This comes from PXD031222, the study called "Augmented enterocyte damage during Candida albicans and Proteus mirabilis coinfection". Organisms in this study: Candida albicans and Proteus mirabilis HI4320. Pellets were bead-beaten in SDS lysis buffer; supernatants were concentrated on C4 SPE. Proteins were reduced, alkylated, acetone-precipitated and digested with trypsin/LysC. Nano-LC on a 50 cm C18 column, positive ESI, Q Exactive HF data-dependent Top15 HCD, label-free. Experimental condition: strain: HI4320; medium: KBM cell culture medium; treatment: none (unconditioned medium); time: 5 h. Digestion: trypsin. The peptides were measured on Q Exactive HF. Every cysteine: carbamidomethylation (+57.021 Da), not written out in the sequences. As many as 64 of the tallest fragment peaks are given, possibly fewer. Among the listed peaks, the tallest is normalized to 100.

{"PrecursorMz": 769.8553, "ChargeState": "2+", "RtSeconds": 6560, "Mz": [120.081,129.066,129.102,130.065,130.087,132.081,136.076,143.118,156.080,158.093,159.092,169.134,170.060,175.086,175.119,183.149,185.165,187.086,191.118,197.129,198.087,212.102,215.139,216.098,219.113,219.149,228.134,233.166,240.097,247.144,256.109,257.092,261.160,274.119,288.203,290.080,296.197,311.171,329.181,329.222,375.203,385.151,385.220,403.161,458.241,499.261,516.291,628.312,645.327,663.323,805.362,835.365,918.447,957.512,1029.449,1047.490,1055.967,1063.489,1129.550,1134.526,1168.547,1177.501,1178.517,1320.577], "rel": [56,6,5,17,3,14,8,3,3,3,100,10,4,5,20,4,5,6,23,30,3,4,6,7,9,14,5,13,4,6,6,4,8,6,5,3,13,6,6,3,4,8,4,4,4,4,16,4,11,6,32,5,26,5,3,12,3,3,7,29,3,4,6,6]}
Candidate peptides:
* AFWSEICENNIR	secure
Mods: only the fixed ones; Elemental formula: C67H99N19O21S; Theoretical neutral mass: 1537.6984 Da; Precursor error: -1.5 ppm; Bonds covered: 9 of 11; Measured neutral mass: 1537.696 Da
Marked peaks: 159.092 -> W immonium; 120.081 -> F immonium; 805.362 -> y6; 1134.526 -> y9; 918.447 -> y7; 191.118 -> a2; 175.119 -> y1; 516.291 -> y4; 1047.490 -> y8; 645.327 -> y5; 219.113 -> b2; 385.151 -> internal-WSE-H2O; 256.109 -> internal-WS-H2O; 274.119 -> internal-WS; 288.203 -> y2; 228.134 -> internal-NI; 499.261 -> y4-NH3; 385.220 -> y3-NH3; 403.161 -> internal-WSE; 290.080 -> internal-CE; 158.093 -> y1-NH3